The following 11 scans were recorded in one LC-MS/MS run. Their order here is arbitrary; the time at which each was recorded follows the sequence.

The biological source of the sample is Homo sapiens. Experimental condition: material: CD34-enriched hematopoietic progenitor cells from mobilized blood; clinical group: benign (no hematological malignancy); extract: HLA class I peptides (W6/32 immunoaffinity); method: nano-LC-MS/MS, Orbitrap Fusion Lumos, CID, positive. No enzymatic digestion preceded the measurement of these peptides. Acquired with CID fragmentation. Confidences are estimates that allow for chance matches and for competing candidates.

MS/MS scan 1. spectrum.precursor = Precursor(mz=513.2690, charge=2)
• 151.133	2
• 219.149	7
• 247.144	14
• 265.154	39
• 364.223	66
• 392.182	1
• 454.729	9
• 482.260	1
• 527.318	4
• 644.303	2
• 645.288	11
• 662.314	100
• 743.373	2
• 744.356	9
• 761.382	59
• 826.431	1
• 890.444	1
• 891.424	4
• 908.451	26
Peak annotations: y2 +FV (265.154) | y3 +V (364.223) | b3 +YLD (392.182) | b6 +NGV (662.314) | b7 +V (761.382) | b8 +F (908.451) | y2-H2O (247.144) | b6-H2O (644.303) | b6-NH3 (645.288) | b7-H2O (743.373) | b7-NH3 (744.356) | b8-H2O (890.444) | b8-NH3 (891.424)
Candidate: YLDNGVVFV [99%]
RT: 73.8 min

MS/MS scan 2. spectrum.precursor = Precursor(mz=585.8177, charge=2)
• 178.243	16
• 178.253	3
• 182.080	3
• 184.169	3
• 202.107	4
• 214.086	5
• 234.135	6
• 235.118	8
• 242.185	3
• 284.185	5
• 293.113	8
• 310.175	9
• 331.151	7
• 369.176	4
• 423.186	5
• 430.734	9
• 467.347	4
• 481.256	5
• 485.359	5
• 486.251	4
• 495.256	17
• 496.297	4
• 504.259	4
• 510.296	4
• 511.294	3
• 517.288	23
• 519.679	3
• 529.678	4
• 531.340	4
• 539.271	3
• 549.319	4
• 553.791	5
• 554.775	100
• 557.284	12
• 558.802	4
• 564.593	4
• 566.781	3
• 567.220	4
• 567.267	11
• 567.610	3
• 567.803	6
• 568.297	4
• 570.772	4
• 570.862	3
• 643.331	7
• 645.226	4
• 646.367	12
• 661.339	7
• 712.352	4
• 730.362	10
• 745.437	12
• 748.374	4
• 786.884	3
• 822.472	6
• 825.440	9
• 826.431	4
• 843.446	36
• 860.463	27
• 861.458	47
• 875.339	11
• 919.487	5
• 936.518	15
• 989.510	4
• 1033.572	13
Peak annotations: y1 +Y (182.080) | y2 +K (310.175) | y4 +SI (510.296) | y7 +NVV (822.472) | y8 +N (936.518) | y9 +P (1033.572) | y9 2+ (517.288) | b2 +HP (235.118) | b6 (661.339) | b7 +S (748.374) | b8 +I (861.458) | y8-NH3 (919.487) | b3-H2O (331.151) | b6-H2O (643.331) | b7-H2O (730.362) | b8-H2O (843.446)
Candidate: HPNNVVSIKY [99%]
RT: 32.0 min

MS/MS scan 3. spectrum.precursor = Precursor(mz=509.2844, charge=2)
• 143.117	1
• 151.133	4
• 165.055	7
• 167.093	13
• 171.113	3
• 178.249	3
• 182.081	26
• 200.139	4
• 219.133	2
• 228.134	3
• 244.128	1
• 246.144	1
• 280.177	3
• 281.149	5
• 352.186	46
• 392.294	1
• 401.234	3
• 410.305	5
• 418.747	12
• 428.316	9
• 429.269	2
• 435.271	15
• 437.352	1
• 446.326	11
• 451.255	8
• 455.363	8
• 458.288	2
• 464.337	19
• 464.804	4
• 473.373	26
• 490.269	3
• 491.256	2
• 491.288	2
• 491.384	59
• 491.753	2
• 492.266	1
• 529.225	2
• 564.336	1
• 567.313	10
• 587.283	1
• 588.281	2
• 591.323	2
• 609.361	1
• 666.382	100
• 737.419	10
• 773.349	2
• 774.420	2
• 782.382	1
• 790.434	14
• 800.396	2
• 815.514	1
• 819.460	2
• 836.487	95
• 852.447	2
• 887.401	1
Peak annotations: y1 +Y (182.081) | y2 +V (281.149) | y3 +A (352.186) | y4 +V (451.255) | y5 +I (564.336) | y7 +PE (790.434) | b2 +NI (228.134) | b5 +PEI (567.313) | b6 +V (666.382) | b7 +A (737.419) | b8 +V (836.487) | b8-NH3 (819.460) | a2 (200.139) | int VA-CO (143.117) | int VA (171.113) | int PEIVAV (609.361)
Candidate: NIPEIVAVY [99%]
RT: 75.0 min

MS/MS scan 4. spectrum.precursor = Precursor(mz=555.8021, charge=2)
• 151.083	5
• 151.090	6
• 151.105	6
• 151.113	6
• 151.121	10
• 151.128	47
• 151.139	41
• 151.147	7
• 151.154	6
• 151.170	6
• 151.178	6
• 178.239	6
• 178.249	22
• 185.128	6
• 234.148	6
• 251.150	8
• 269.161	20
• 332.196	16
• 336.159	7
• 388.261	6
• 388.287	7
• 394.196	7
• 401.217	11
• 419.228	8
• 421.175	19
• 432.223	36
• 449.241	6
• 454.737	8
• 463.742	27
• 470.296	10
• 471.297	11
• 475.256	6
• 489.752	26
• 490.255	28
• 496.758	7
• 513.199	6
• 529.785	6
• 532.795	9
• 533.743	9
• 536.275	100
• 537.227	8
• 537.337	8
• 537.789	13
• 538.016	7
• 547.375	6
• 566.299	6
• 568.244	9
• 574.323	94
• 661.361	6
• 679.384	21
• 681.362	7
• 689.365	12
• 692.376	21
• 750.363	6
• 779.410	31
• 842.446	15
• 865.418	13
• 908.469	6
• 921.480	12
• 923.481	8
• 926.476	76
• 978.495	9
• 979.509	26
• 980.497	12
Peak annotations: y2 +HL (269.161) | y3 +Y (432.223) | y5 +FL (692.376) | y6 +S (779.410) | y7 +F (926.476) | y7 2+ (463.742) | b2 +AL (185.128) | b3 +F (332.196) | b4 +S (419.228) | b5 +F (566.299) | b6 +L (679.384) | b7 +Y (842.446) | b8 +H (979.509) | b8 2+ (490.255) | y2-H2O (251.150) | y7-H2O (908.469) | y7-H2O 2+ (454.737) | b4-H2O (401.217)
Candidate: ALFSFLYHL [99%]
RT: 88.4 min

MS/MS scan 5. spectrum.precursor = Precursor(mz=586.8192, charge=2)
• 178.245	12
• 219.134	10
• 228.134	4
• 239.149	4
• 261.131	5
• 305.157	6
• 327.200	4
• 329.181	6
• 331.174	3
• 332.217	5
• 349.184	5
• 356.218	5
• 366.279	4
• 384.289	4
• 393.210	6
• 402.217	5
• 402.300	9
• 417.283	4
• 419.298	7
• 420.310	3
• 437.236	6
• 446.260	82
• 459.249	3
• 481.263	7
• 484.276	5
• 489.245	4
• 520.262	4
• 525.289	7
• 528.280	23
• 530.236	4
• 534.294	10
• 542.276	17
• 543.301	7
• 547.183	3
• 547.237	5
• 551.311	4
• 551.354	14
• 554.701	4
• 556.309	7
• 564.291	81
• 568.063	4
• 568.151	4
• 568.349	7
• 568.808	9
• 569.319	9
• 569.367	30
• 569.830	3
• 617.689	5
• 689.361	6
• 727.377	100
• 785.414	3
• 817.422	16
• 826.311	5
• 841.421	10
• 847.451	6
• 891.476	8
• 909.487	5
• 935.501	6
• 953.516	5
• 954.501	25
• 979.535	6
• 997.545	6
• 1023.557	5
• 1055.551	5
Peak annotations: y2 +TV (219.134) | y3 +I (332.217) | y4 +N (446.260) | y6 +GW (689.361) | y7 +Q (817.422) | b3 +ELI (356.218) | b4 +Q (484.276) | b6 +GW (727.377) | b7 +N (841.421) | b8 +I (954.501) | b9 +T (1055.551) | int NIT (329.181)
Candidate: ELIQGWNITV [99%]
RT: 85.1 min

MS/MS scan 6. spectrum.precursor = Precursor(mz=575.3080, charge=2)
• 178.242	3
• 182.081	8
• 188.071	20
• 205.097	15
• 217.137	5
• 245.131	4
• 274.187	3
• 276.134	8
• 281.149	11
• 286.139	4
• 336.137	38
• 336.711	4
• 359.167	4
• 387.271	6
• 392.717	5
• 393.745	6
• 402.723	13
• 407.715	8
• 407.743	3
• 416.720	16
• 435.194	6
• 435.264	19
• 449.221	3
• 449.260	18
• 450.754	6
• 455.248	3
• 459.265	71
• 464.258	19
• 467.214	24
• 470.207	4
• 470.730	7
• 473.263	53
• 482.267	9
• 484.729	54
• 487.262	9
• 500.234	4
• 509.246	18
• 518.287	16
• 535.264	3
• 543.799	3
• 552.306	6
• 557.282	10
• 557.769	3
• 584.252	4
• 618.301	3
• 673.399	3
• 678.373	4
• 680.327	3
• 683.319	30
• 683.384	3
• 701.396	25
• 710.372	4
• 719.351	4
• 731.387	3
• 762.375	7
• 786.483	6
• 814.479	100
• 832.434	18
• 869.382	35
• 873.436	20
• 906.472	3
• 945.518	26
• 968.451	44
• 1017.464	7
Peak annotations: y1 +W (205.097) | y2 +M (336.137) | y3 +I (449.221) | y7 (906.472) | b3 +SRD (359.167) | b4 +K (487.262) | b6 +TI (701.396) | b7 +I (814.479) | b7 2+ (407.743) | b8 +M (945.518) | b8 2+ (473.263) | b6-H2O (683.384) | b8-H2O 2+ (464.258) | a4 (459.265) | a6 (673.399) | a7 (786.483)
Candidate: SRDKTIIMW [99%]
Probably co-isolated: M[+15.9949]PPQNVGEVY, charge 2, m/z 575.27; its peaks: y1 (182.081) | y2 (281.149) | y4 (467.214) | b4 (470.207) | b5 (584.252) | y6 (680.327) | b6 (683.319) | b8 (869.382) | b9 (968.451)
RT: 45.6 min

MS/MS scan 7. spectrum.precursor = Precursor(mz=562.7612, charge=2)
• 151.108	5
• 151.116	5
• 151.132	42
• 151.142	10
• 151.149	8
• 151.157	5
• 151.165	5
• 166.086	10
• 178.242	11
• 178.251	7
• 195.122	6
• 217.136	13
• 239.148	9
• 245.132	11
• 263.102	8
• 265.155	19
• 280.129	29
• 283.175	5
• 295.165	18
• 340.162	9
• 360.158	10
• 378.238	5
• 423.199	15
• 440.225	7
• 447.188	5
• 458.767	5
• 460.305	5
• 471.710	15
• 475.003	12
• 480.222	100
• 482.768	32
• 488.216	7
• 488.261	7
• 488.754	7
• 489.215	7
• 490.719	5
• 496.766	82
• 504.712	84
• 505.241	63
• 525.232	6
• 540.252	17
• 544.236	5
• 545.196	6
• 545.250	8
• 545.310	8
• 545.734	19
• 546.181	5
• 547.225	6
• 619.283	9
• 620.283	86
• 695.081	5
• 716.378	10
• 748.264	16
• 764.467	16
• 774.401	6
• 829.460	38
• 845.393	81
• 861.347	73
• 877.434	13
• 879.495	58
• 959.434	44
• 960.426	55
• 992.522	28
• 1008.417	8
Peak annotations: y1 +F (166.086) | y2 +N (280.129) | y4 +PQ (505.241) | y5 +N (619.283) | b5 (620.283) | b7 +PQ (845.393) | b8 +N (959.434) | y2-NH3 (263.102) | y4-NH3 (488.216) | b4-NH3 (489.215) | int NPQ (340.162)
Candidate: NPFFNPQNF [98%]
Probably co-isolated: MLDSLRIYL, charge 2, m/z 562.31; its peaks: b2 (245.132) | y2 (295.165) | b3 (360.158) | b4 (447.188) | b6 (716.378) | y6 (764.467) | b7 (829.460) | y7 (879.495) | b8 (992.522)
RT: 75.6 min

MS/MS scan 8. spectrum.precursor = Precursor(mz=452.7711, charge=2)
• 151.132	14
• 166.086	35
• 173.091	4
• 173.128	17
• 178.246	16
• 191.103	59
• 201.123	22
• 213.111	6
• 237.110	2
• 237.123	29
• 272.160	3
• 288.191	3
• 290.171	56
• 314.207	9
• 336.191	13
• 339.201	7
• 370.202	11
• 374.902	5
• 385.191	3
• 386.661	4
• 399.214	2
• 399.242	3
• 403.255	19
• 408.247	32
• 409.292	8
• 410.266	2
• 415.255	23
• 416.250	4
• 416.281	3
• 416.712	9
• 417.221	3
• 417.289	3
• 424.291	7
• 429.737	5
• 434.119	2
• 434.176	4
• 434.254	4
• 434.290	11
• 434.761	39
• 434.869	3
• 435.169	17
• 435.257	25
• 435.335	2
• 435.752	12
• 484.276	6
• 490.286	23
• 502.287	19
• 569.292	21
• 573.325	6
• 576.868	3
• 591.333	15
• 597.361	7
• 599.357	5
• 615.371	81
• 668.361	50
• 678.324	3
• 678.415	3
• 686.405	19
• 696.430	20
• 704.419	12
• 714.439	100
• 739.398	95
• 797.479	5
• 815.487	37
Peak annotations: y2 +TA (191.103) | y3 +V (290.171) | y4 +L (403.255) | y5 +S (490.286) | y6 +T (591.333) | y7 +L (704.419) | b2 +SL (201.123) | b3 +L (314.207) | b4 +T (415.255) | b5 +S (502.287) | b6 +L (615.371) | b7 +V (714.439) | b8 +T (815.487) | y2-H2O (173.091) | y3-H2O (272.160) | y6-H2O (573.325) | y7-H2O (686.405) | b5-H2O (484.276) | b6-H2O (597.361) | b7-H2O (696.430) | b8-H2O (797.479) | a2 (173.128)
Candidate: SLLTSLVTA [99%]
Probably co-isolated: DPGSVIVAF, charge 2, m/z 452.74; its peaks: y1 (166.086) | y2 (237.123) | y3 (336.191) | b6 (569.292) | b7 (668.361) | b8 (739.398)
RT: 77.7 min

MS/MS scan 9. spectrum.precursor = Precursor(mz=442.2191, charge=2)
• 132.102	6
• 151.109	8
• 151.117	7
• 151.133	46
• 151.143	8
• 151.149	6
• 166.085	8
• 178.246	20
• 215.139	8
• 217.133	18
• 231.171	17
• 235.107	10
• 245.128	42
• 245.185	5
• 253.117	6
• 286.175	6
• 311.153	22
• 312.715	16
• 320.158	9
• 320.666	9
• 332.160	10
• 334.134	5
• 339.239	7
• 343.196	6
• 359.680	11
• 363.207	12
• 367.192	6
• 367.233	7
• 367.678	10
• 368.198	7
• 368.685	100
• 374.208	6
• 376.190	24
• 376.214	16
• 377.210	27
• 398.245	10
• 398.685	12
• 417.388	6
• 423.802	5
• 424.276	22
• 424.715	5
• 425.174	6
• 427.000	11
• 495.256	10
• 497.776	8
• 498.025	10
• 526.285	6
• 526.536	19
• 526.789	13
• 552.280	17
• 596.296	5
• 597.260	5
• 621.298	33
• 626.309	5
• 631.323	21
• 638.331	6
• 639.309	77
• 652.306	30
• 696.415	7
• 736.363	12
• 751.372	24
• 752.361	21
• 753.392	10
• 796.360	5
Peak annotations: y1 +F (166.085) | y2 +S (253.117) | y5 +GGK (495.256) | y6 +G (552.280) | y7 +S (639.309) | y7 2+ (320.158) | y8 +P (736.363) | y8 2+ (368.685) | b2 +FP (245.128) | b3 +S (332.160) | b7 (631.323) | b8 2+ +S (359.680) | y2-H2O (235.107) | y3-H2O (363.207) | y7-H2O (621.298) | y7-H2O 2+ (311.153) | a2 (217.133)
Candidate: FPSGGGKSF [99%]
RT: 30.5 min

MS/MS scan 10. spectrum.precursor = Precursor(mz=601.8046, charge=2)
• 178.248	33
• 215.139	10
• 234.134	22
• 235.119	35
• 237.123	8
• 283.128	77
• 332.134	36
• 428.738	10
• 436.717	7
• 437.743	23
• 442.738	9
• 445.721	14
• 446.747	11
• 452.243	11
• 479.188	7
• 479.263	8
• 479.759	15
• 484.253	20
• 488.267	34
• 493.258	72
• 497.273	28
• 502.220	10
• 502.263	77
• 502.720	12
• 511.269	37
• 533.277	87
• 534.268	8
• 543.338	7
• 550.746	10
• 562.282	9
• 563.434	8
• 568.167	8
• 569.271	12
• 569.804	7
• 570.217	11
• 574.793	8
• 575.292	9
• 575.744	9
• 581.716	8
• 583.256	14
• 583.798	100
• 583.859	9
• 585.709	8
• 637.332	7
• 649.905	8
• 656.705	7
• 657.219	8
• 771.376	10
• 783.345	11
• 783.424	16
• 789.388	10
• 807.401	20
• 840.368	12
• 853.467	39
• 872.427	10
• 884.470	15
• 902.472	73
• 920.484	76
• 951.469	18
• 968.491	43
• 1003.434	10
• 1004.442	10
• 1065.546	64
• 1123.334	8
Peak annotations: y2 +TY (283.128) | y7 (853.467) | y8 +D (968.491) | y9 +P (1065.546) | y9 2+ (533.277) | b2 +HP (235.119) | b4 +DE (479.188) | b7 +KSI (807.401) | b8 +I (920.484) | b9 2+ +T (511.269) | y8-NH3 (951.469) | b3-H2O (332.134) | b7-H2O (789.388) | b8-H2O (902.472) | b9-H2O 2+ (502.263) | int IT (215.139)
Candidate: HPDEKSIITY [99%]
RT: 35.0 min

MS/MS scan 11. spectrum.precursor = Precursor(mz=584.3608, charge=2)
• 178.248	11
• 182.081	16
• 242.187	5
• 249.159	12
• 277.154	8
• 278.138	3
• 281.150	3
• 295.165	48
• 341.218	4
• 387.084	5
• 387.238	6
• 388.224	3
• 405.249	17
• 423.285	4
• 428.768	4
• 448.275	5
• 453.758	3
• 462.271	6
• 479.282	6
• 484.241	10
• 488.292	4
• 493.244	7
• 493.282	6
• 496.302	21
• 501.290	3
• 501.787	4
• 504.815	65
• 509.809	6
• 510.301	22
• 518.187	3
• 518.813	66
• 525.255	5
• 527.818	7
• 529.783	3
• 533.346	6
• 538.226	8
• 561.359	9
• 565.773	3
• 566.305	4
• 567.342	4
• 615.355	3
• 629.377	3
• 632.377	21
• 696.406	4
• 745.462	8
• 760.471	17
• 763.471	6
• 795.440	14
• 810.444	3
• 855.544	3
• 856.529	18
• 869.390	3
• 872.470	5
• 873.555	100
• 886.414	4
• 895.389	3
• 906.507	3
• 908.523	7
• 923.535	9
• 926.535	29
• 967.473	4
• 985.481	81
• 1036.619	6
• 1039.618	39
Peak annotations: y2 +YL (295.165) | y6 (763.471) | y7 +Y (926.535) | y8 +L (1039.618) | b2 +KL (242.187) | b3 +Y (405.249) | b4 +K (533.346) | b6 +NL (760.471) | b7 +L (873.555) | b8 +Y (1036.619) | b8 2+ (518.813) | y2-H2O (277.154) | b3-H2O (387.238) | b3-NH3 (388.224) | b5-H2O (629.377) | b7-H2O (855.544) | b7-NH3 (856.529) | b7-NH3 2+ (428.768) | b8-H2O 2+ (509.809) | b8-NH3 2+ (510.301) | int NLL (341.218)
Candidate: KLYKNLLYL [99%]
RT: 52.1 min